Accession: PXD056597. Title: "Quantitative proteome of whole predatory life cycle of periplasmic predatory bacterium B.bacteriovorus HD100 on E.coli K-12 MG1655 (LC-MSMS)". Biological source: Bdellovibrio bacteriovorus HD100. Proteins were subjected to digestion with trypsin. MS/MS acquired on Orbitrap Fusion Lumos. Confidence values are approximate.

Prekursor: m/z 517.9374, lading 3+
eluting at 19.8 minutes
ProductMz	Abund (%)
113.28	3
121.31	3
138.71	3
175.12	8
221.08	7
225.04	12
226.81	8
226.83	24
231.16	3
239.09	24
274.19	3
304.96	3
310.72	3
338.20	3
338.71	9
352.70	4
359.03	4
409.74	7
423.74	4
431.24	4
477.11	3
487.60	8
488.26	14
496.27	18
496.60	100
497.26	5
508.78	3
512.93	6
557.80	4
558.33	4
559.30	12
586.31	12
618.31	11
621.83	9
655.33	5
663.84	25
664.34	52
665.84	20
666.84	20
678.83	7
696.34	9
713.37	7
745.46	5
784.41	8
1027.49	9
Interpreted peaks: 175.12 y1, 231.16 b1++, 352.70 b3++, 423.74 b5++, 431.24 y5, 488.26 y6, 496.60 prec-CH4SO+++, 497.26 b6++, 558.33 b2-NH3, 559.30 y7, 618.31 b10++, 713.37 y9-CH4SO, 784.41 y10-CH4SO, 1027.49 y12-CH4SO
Possible sequences:
1. (tmtpro)-RNEAAM(ox)AGGGAAR | fairly high, 90%
Modifications: a TMTpro tag on the N-terminus and oxidation on M6; Molecular formula: C55[13C]7H107N21[15N]2O21S; Error: -0.3 ppm; Protein: Propionyl-CoA carboxylase beta chain (pccB, Q6MGR4); Location: 19-31; Species: Bdellovibrio bacteriovorus; Measured neutral mass: 1550.790 Da; Residues the ladder does not order: N2-E3